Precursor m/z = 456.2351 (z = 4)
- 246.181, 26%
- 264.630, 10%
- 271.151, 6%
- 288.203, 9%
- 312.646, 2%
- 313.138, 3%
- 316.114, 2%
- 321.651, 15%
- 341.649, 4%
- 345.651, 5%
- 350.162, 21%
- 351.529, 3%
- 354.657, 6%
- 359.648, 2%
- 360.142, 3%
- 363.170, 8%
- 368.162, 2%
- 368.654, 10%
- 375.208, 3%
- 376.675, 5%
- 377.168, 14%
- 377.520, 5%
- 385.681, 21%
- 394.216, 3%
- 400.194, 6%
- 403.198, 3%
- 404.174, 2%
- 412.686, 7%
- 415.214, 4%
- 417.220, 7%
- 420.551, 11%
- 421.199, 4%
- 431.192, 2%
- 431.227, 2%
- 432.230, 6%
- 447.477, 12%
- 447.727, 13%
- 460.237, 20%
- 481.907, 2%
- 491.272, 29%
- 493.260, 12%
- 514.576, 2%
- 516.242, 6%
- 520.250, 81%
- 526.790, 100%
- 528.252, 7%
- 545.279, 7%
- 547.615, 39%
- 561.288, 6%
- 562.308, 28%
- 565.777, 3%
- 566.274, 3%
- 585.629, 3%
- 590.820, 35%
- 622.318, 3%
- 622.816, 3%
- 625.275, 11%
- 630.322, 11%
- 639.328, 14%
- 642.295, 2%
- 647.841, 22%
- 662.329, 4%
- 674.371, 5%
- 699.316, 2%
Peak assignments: 246.181 y2 | 264.630 b4(2+) | 271.151 b2 | 312.646 b5-18(2+) | 313.138 b5-17(2+) | 316.114 internal AED | 321.651 b5(2+) | 341.649 b6-17(2+) | 350.162 b6(2+) | 351.529 y10(3+) | 375.208 y11(3+) | 376.675 b7-18(2+) | 377.168 b7-17(2+) | 385.681 b7(2+) | 394.216 y12(3+) | 400.194 b3 | 412.686 b8-17(2+) | 421.199 b8(2+) | 432.230 y13(3+) | 491.272 y9(2+) | 516.242 b10-18(2+) | 526.790 y10(2+) | 528.252 b4 | 561.288 y5 | 562.308 y11(2+) | 565.777 b11-18(2+) | 566.274 b11-18(2+) M+1 | 590.820 y12(2+) | 622.318 b12-18(2+) | 622.816 b12-18(2+) M+1 | 639.328 y13-17(2+) | 642.295 b5 | 647.841 y13(2+) | 674.371 y6 | 699.316 b6
Possible identities: {"RNEQNGAAAHVIAEDVK": "99%"}
Mods: none
Chemical formula: C75H124N26O27
Theoretical neutral mass: 1820.9129 Da
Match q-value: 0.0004
Organism: Mus musculus
Observed mass: 1820.911 Da
Stretches of unproven order: R1-N2, A9-V11, A13-D15, V16-K17

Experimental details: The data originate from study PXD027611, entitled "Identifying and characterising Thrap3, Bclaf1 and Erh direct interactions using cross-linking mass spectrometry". The sample originates from Mus musculus. Conditions of this sample: strain: mouse embryonic stem cells; material: nuclear extract; treatment: DSSO cross-linking; extract: anti-ARID1A immunoprecipitation, high-pH reversed-phase fractionated. Cleaved with trypsin. For these measurements the instrument was Orbitrap Fusion Lumos and fragmentation was done by CID.